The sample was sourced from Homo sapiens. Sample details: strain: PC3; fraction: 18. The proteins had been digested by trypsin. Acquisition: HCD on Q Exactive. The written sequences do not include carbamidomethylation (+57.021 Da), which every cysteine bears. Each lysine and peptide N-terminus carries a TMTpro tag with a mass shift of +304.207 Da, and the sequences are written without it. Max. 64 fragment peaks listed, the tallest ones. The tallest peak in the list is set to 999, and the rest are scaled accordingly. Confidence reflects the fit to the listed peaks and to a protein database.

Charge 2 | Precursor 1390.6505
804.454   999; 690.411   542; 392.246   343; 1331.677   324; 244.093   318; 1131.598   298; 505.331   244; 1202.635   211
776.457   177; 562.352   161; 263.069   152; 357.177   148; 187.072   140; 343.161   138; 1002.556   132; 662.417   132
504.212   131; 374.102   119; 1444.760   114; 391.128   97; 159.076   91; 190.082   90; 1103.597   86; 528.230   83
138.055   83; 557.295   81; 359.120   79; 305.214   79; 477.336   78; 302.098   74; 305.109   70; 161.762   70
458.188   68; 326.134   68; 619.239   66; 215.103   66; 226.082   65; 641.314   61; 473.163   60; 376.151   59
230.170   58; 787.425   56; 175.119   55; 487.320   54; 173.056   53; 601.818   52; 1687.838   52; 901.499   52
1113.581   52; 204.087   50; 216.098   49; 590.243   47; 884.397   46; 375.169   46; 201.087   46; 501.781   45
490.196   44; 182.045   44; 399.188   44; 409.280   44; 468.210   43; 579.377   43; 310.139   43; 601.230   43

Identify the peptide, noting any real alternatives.
SLGQNPTEAELQDM[Oxidation]INEVDADGN, confident

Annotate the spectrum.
[(159.076, "int DA-CO"), (173.056, "y2-NH3+"), (187.072, "int DA"), (190.082, "y2+"), (201.087, "int EA"), (215.103, "int VD"), (216.098, "int QD-CO"), (244.093, "int QD"), (263.069, "int DM[Oxidation]"), (302.098, "int DAD"), (305.109, "y3+"), (305.214, "cleaved tag"), (343.161, "int NEV"), (357.177, "int LQD"), (359.120, "y4-NH3+"), (375.169, "int M[Oxidation]IN"), (376.151, "int DM[Oxidation]I"), (391.128, "int QDM[Oxidation]"), (392.246, "b1+"), (399.188, "int PTEA"), (458.188, "int NEVD"), (473.163, "y5-H2O+"), (477.336, "a2+"), (487.320, "b2-H2O+"), (490.196, "int DM[Oxidation]IN"), (504.212, "int LQDM[Oxidation]"), (505.331, "b2+"), (528.230, "int PTEAE"), (562.352, "b3+"), (590.243, "y6+"), (641.314, "int PTEAEL"), (662.417, "a4+"), (690.411, "b4+"), (776.457, "a5+"), (787.425, "b5-NH3+"), (804.454, "b5+"), (901.499, "b6+"), (1002.556, "b7+"), (1103.597, "a8+"), (1113.581, "b8-H2O+"), (1131.598, "b8+"), (1202.635, "b9+"), (1331.677, "b10+"), (1444.760, "b11+"), (1687.838, "b13+")]